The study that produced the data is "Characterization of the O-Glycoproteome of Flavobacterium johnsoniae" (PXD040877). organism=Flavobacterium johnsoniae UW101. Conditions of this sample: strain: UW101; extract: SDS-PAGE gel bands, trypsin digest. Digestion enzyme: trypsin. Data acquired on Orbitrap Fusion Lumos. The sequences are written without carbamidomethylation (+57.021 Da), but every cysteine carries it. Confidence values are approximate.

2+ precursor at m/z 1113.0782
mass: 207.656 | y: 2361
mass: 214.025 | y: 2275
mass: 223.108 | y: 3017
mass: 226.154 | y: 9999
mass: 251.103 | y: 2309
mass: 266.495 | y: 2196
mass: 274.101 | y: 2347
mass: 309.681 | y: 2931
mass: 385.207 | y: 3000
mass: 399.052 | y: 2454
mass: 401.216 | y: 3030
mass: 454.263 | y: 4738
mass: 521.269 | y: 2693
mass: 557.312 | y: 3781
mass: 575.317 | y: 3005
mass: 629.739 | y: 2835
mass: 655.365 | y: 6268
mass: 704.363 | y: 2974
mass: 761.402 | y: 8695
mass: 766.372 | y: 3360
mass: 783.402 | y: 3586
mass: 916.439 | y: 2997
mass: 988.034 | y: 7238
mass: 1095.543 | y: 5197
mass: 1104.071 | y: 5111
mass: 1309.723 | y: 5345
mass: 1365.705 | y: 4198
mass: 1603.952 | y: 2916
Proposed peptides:
* SYPKVEPDSQIVVPERPER [90%]
Modifications: none
Elemental formula: C98H157N27O32
Precursor mass error: -3.1 ppm
Share of listed intensity explained: 65%
Bond coverage: 7 of 18
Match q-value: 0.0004
Protein match: Polysaccharide export protein (Fjoh_0353, A5FN31)
Protein positions: 785-803
Order taken from the database: S1-Y2, P3-V5, P7-D8, S9-V13, P14-E15, P17-R19
Peak identities:
mass: 207.656 | y: 2361 | id: unassigned
mass: 214.025 | y: 2275 | id: unassigned
mass: 223.108 | y: 3017 | id: a2
mass: 226.154 | y: 9999 | id: int(PK)
mass: 251.103 | y: 2309 | id: b2
mass: 266.495 | y: 2196 | id: unassigned
mass: 274.101 | y: 2347 | id: unassigned
mass: 309.681 | y: 2931 | id: unassigned
mass: 385.207 | y: 3000 | id: unassigned
mass: 399.052 | y: 2454 | id: unassigned
mass: 401.216 | y: 3030 | id: y3
mass: 454.263 | y: 4738 | id: int(PKVE)
mass: 521.269 | y: 2693 | id: unassigned
mass: 557.312 | y: 3781 | id: y4
mass: 575.317 | y: 3005 | id: b5
mass: 629.739 | y: 2835 | id: unassigned
mass: 655.365 | y: 6268 | id: y11²⁺
mass: 704.363 | y: 2974 | id: b6
mass: 761.402 | y: 8695 | id: y13²⁺
mass: 766.372 | y: 3360 | id: unassigned
mass: 783.402 | y: 3586 | id: y6
mass: 916.439 | y: 2997 | id: b8
mass: 988.034 | y: 7238 | id: y17²⁺
mass: 1095.543 | y: 5197 | id: unassigned
mass: 1104.071 | y: 5111 | id: precursor-H2O²⁺
mass: 1309.723 | y: 5345 | id: y11
mass: 1365.705 | y: 4198 | id: unassigned
mass: 1603.952 | y: 2916 | id: unassigned